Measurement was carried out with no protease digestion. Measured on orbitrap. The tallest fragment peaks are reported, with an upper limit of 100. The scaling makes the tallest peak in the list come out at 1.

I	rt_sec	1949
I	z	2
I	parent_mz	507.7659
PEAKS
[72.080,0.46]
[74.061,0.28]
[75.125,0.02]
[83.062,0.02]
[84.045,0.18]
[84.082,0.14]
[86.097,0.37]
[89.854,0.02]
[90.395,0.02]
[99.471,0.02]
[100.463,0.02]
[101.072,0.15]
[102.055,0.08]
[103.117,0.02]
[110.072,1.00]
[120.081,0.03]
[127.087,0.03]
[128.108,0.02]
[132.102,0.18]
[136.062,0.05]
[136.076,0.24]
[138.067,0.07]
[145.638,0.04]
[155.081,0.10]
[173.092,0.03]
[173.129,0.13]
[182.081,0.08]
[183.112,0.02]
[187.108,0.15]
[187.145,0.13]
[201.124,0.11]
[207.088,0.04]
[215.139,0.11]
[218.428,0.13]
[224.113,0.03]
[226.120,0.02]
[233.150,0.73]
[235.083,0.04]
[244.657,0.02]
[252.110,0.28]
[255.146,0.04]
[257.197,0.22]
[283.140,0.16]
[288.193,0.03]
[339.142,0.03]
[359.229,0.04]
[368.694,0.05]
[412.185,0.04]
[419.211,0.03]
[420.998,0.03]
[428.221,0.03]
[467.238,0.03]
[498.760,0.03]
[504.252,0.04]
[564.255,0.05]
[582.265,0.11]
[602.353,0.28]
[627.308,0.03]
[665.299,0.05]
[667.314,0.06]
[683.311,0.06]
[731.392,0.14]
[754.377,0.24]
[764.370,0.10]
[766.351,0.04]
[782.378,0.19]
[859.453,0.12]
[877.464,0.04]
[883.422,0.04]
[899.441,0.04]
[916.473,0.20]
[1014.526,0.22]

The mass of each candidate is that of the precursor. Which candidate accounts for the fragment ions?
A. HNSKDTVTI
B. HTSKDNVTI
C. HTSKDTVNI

A, i.e. HNSKDTVTI.

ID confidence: near certain
Fragment matches: 110.072 immonium H | 233.150 y2+ | 72.080 immonium V | 86.097 immonium L/I | 74.061 immonium T | 252.110 b2+ | 1014.526 precursor+ | 782.378 b7+ | 132.102 y1+ | 84.082 immonium K-NH3 | 173.129 TV-CO internal | 859.453 y8-H2O+ | 215.139 y2-H2O+ | 582.265 b5+ | 201.124 TV internal | 764.370 b7-H2O+ | 683.311 b6+ | 665.299 b6-H2O+ | 564.255 b5-H2O+ | 877.464 y8+ | 883.422 b8+ | 235.083 b2-NH3+ | 224.113 a2+ | 467.238 b4+ | 498.760 precursor-H2O++ | 339.142 b3+ | 183.112 TV-H2O internal